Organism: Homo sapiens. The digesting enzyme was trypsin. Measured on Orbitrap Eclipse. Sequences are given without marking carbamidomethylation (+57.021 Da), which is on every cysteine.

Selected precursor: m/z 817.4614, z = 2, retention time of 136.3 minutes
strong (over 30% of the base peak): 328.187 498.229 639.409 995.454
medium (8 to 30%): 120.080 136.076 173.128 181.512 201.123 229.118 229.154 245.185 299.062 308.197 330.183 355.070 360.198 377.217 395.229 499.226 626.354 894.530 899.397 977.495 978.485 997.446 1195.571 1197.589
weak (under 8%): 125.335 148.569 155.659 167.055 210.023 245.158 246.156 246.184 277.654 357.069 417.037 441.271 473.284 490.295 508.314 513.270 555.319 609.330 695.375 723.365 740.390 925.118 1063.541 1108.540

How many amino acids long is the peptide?
Its length is 16 residues.

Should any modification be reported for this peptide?
No, there is none to report.

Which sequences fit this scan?
DIVINANPASPPLSLL
How sure: 0.99
Runners-up: none found

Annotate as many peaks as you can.
y6 (639.409) | b3 (328.187) | b2 (229.118) | a2 (201.123) | y9 (894.530) | int. SPPL (395.229) | int. PPL (308.197) | b6 (626.354) | b10-NH3 (978.485) | y2 (245.185) | b10-H2O (977.495) | b7-NH3 (723.365) | b4 (441.271) | b7 (740.390) | b6-NH3 (609.330) | b5 (555.319) | int. PPLSL (508.314)

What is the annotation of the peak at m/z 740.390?
m/z 740.390 is due to b7, that is, the first 7 residues (DIVINAN), charge 1+.